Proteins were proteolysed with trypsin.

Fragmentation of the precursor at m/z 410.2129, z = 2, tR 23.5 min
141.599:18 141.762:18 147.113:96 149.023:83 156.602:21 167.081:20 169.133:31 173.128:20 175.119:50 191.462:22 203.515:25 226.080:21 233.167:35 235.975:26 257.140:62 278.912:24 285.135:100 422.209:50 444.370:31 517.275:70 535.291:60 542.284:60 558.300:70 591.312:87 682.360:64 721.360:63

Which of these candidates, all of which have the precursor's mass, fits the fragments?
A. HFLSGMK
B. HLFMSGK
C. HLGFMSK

A, sequence HFLSGMK. Matches (b and y ions) = 5 for A, 3 for B and 2 for C.

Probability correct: 0.98
Fragment matches:
147.113 y1
422.209 y4
535.291 y5
682.360 y6
285.135 b2
517.275 y5-H2O
257.140 a2